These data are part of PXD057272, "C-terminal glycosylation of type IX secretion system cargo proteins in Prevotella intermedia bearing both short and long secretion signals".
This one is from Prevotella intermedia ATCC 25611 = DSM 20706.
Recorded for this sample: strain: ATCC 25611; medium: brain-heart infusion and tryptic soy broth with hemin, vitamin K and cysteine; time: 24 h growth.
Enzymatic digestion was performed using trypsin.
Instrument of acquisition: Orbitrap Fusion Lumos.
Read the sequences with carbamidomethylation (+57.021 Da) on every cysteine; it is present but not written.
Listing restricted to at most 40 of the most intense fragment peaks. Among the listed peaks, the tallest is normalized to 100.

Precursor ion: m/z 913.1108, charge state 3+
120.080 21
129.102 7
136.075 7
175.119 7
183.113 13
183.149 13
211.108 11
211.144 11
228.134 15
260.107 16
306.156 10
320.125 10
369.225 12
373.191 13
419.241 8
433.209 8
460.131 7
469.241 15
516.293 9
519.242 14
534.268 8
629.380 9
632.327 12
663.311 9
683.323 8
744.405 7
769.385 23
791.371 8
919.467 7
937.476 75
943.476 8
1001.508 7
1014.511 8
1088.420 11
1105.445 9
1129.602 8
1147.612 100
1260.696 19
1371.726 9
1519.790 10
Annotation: imm. F = 120.080 | y1-H2O = 129.102 | internal-LP-CO = 183.149 | b2-NH3 = 211.108 | internal-LP = 211.144 | b2 = 228.134 | internal-MQ = 260.107 | internal-PAH = 306.156 | internal-DGF = 320.125 | internal-IMQ = 373.191 | internal-LPAH = 419.241 | internal-DGFI = 433.209 | internal-NDDD = 460.131 | y8^2 = 469.241 | internal-PLPAH = 516.293 | y4 = 519.242 | internal-PAHID = 534.268 | internal-PLPAHI = 629.380 | y5 = 632.327 | internal-PAHIDE = 663.311 | y6 = 769.385 | y8-H2O = 919.467 | y8 = 937.476 | b10-NH3 = 1088.420 | b10 = 1105.445 | y10-H2O = 1129.602 | y10 = 1147.612 | y11 = 1260.696 | y12-NH3 = 1371.726 | y13 = 1519.790
Proposed sequence: LNNDDDVDGFIMQLPLPAHIDEQK, high
Modifications: none
Theoretical neutral mass: 2736.3065 Da
Explained intensity: 86%
Bond coverage: 9 of 23
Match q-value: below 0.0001
Measured neutral mass: 2736.311 Da
Order not fixed by the main ion series: L1-N2, N3-F10, M12-Q13, P15-L16, P17-A18, D21-K24